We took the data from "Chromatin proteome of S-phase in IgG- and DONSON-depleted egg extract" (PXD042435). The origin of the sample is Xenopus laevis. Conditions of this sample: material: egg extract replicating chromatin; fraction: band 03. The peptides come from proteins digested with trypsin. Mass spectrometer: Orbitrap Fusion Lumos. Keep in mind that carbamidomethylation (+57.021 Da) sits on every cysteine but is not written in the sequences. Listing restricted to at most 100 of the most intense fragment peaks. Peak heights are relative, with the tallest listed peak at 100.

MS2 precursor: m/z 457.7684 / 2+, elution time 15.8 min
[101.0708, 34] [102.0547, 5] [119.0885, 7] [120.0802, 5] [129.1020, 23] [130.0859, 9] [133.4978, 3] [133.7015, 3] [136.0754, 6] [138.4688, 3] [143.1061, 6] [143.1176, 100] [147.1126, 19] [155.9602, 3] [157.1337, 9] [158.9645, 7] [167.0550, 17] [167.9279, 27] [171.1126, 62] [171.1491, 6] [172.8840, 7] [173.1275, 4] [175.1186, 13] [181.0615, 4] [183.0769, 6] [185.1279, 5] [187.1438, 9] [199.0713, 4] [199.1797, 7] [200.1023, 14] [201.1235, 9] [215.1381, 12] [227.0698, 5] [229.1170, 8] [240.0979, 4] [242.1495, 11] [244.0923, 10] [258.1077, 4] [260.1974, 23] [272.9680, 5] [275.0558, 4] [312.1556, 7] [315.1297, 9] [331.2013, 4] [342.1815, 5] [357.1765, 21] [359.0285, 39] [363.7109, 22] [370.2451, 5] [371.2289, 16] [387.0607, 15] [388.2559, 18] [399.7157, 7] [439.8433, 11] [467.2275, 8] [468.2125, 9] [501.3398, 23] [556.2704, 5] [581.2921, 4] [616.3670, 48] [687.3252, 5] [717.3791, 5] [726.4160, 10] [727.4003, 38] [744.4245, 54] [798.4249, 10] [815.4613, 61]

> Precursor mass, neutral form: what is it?
913.522 Da; that is (m/z − 1.00728) times 2.

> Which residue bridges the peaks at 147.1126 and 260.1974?
Gap: 113.0848 | Match: leucine or isoleucine (L/I) | Residue mass: 113.0841

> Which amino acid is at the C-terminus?
Lysine [K].

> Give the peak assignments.
143.1176 [a2]; 171.1126 [b2]; 815.4613 [y7]; 744.4245 [y6]; 616.3670 [y5]; 727.4003 [y6-17]; 101.0708 [immonium Q]; 260.1974 [y2]; 501.3398 [y4]; 129.1020 [y1-18]; 363.7109 [y6-18^2+]; 357.1765 [int QDI]; 147.1126 [y1]; 388.2559 [y3]; 371.2289 [y3-17]; 200.1023 [int AQ]; 242.1495 [int IQ]; 726.4160 [y6-18]; 244.0923 [int QD]; 130.0859 [y1-17]; 201.1235 [int DI-28]; 315.1297 [int AQD]; 229.1170 [int DI]; 370.2451 [y3-18]

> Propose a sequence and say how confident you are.
VAQDIQLK, secure

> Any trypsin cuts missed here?
Zero.

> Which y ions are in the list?
y1, y2, y3, y4, y5, y6 and y7.

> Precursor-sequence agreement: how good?
The m/z should be 457.7689 in theory, so the error is -1.1 ppm.

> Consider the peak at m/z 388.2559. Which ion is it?
The signal at m/z 388.2559 is annotated y3: the last 3 residues (QLK), charge 1+.